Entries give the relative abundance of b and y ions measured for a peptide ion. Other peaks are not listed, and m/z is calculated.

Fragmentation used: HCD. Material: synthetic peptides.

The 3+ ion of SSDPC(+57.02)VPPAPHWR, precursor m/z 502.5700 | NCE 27
175.071 ... 8 b2;
175.119 ... 6 y1;
290.098 ... 11 b3;
298.159 ... 18 y4 2+;
361.198 ... 4 y2;
382.204 ... 4 y6 2+;
430.730 ... 100 y7 2+;
480.264 ... 6 y8 2+;
498.257 ... 4 y3;
547.182 ... 4 b5;
560.279 ... 2 y9 2+;
595.310 ... 23 y4;
608.806 ... 29 y10 2+;
646.250 ... 10 b6;
666.319 ... 7 y11 2+;
763.400 ... 20 y6;
860.453 ... 65 y7;
959.521 ... 8 y8

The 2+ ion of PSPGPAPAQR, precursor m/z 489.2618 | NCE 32
175.119 ... 2 y1;
185.092 ... 14 b2;
271.656 ... 1 y5 2+;
282.145 ... 1 b3;
320.182 ... 32 y6 2+;
339.166 ... 2 b4;
348.693 ... 8 y7 2+;
374.215 ... 1 y3;
397.219 ... 100 y8 2+;
440.735 ... 12 y9 2+;
471.267 ... 26 y4;
542.305 ... 4 y5;
639.357 ... 21 y6;
696.379 ... 27 y7;
793.432 ... 29 y8;
880.464 ... 6 y9

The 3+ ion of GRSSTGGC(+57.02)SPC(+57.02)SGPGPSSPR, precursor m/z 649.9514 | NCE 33
272.172 ... 23 y2;
349.185 ... 53 y7 2+;
446.236 ... 14 y4;
543.289 ... 46 y5;
549.753 ... 63 y11 2+;
593.269 ... 11 y12 2+;
600.310 ... 34 y6;
603.284 ... 28 b7;
697.363 ... 89 y7;
754.384 ... 67 y8;
763.315 ... 19 b8;
841.416 ... 65 y9;
850.347 ... 100 b9;
1001.447 ... 17 y10;
1098.500 ... 66 y11;
1251.484 ... 29 b13